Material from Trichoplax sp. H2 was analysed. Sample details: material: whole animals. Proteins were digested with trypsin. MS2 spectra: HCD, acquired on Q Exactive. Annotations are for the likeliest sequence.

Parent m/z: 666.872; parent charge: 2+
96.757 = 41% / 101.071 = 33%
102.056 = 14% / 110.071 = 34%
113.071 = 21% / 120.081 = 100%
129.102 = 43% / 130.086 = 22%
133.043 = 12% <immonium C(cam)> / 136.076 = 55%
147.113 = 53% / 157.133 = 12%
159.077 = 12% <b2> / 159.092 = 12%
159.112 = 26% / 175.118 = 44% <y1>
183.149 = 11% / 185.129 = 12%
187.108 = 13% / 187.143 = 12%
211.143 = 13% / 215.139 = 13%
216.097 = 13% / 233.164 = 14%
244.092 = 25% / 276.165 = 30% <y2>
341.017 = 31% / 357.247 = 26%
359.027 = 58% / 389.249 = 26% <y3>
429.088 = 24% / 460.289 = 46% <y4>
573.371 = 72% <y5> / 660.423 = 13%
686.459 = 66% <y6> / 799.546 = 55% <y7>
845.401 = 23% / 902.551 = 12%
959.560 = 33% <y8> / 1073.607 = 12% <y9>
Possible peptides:
- ASTNC[+57.0215]IILAITR [99%]
Elemental formula: C56H101N17O18S; Theoretical neutral mass: 1331.7231 Da; Share of listed intensity explained: 34%; Cleavages seen: 10 of 11; Neutral mass: 1331.729 Da